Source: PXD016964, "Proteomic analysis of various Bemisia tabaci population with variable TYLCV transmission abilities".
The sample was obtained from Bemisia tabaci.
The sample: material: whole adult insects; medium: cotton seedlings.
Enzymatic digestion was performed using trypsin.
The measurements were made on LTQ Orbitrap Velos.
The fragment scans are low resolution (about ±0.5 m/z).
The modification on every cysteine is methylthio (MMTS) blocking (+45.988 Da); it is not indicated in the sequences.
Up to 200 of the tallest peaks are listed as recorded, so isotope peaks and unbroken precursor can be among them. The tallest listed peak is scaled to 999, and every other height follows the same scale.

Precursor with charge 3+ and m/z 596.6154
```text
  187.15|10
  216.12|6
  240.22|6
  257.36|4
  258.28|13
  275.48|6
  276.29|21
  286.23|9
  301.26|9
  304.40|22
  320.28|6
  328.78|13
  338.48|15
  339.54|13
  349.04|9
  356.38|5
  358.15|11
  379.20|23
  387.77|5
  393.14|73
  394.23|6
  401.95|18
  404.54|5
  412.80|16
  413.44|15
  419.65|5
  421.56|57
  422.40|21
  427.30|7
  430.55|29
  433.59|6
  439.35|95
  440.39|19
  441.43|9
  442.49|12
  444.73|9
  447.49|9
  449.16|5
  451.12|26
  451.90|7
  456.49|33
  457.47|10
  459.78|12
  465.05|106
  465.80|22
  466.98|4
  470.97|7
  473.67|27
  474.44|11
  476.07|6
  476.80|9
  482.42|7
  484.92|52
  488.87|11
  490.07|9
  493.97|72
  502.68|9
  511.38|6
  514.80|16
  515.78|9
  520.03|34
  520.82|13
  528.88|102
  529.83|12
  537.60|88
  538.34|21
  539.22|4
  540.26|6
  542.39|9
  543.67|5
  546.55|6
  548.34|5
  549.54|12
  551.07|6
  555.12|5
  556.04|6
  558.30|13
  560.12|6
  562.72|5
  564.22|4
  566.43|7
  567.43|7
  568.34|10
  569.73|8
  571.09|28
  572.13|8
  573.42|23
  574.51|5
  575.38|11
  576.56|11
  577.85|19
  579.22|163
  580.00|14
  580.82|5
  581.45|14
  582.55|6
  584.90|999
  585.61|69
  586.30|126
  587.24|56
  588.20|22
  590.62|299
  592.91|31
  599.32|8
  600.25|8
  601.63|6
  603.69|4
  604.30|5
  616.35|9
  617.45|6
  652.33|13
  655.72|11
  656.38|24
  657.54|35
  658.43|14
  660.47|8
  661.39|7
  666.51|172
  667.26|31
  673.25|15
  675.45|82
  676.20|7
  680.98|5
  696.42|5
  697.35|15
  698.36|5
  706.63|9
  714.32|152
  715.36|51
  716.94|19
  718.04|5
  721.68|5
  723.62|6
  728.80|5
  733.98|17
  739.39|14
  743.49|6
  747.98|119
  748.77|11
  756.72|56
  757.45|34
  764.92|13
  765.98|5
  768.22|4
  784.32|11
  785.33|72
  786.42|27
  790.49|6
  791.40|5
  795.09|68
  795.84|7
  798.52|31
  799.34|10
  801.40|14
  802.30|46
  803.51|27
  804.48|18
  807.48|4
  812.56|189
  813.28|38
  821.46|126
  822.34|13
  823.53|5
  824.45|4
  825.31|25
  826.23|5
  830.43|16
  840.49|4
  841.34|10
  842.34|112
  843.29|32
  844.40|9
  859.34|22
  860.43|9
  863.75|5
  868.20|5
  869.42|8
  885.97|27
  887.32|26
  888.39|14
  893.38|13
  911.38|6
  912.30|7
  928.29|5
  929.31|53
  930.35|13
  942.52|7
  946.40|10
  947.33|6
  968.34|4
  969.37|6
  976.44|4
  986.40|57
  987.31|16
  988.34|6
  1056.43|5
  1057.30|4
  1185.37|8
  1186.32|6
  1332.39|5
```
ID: QARPYGEGSQQFYEK - near certain
Modifications: none
Molecular formula: C79H114N22O26
Calculated mass: 1786.8275 Da
Mass error: -1.7 ppm
Intensity explained: 42%
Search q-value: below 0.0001
From protein: ATP synthase subunit gamma (BEMITA_LOCUS2907, A0A9P0A374)
Neutral mass: 1786.824 Da
Ions assigned: precursor-H2O 3+ at 590.62, b14-H2O 2+ at 812.56, b12-H2O 2+ at 666.51, y5 at 714.32, y4 at 586.30, b14 2+ or y14-H2O 2+ at 821.46, b13-H2O 2+ at 747.98, y6 at 842.34, y7 2+ or b9-H2O 2+ at 465.05, b10-H2O 2+ at 528.88, y3 at 439.35, b10 2+ at 537.60, b12 2+ at 675.45, b7-NH3 at 785.33, y13 2+ at 795.09, y8 at 986.40, y4 13C at 587.24, b13 2+ at 756.72, y5 13C at 715.36, b7 at 802.30, y6 13C at 843.29, b7-NH3 13C at 786.42, b9 2+ at 473.67, y6-NH3 at 825.31, b6-NH3 at 656.38, b8 at 859.34, y3 13C at 440.39, y8 13C at 987.31, b8 13C at 860.43, y6-NH3 13C at 826.23